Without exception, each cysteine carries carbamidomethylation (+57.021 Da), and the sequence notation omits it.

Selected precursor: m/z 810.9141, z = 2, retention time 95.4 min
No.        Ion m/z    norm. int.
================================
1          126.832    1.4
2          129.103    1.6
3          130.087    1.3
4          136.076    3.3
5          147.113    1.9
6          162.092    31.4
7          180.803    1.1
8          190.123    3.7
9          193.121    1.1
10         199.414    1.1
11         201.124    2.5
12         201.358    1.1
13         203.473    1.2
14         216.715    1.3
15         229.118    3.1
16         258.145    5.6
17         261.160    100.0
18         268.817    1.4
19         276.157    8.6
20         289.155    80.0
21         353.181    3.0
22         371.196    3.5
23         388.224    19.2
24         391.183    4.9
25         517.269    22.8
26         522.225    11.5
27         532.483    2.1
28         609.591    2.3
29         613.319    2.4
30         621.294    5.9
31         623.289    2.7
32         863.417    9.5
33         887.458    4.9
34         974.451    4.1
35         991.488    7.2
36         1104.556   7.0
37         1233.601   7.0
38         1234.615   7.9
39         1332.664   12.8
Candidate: [+26.0157]-VYVELQELVMDEK
Confidence: leaning
Runners-up: none
Measured neutral mass: 1619.814 Da
Explained peaks: 129.10 y1-H2O; 130.09 y1-NH3; 136.08 immonium Y; 147.11 y1; 201.12 int(VE-CO); 229.12 int(VE); 258.15 y2-H2O; 261.16 a2; 276.16 y2; 289.16 b2; 353.18 int(ELQ-H2O); 371.20 int(ELQ); 388.22 b3; 391.18 y3; 517.27 b4; 522.23 y4; 621.29 y5; 863.42 y7; 887.46 b7; 974.45 y8-NH3; 991.49 y8; 1104.56 y9; 1233.60 y10; 1332.66 y11

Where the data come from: Proteolysis: trypsin. The experiment used Q Exactive as its mass spectrometer.